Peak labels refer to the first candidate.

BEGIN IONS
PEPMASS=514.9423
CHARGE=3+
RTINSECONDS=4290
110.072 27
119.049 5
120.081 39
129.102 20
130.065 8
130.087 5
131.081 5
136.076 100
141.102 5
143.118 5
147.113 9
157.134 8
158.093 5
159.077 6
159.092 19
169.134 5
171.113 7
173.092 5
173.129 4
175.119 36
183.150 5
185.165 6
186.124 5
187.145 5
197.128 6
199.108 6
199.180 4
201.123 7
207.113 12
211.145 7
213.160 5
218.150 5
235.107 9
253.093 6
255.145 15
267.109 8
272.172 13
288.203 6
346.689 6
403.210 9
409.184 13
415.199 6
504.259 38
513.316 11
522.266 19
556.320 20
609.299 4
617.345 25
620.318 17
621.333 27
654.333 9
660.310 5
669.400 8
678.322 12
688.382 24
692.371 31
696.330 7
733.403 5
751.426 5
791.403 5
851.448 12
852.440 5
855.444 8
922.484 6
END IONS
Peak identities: y1 175.119 | y2 272.172 | y3 403.210 | y4 504.259 | y5 617.345 | y6 688.382 | y7 851.448 | y8 922.484 | b2 253.093 | b4 409.184 | b5 522.266 | b6 621.333 | b7 692.371 | b7²⁺ 346.689 | b8 855.444 | y1-NH3 158.093 | y2-NH3 255.145 | internal VA-CO 143.118 | internal VA 171.113 | internal VL-CO 185.165 | internal AY-CO 207.113 | internal VL 213.160 | internal AY 235.107 | Imm-H 110.072 | Imm-Y 136.076
ID: HDGVLVAYALTMPR
Certainty: 99%
Mods: none
Elemental formula: C69H111N19O19S
Monoisotopic mass: 1541.8024 Da
Mass error: +1.7 ppm
Share of listed intensity explained: 59%
Cleavages seen: 11 of 13
Organism: Myxococcus xanthus

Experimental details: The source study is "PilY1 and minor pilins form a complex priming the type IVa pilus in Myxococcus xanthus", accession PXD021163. Source organism: Myxococcus xanthus DK 1622. Protein cleavage by trypsin. Acquisition instrument: Q Exactive.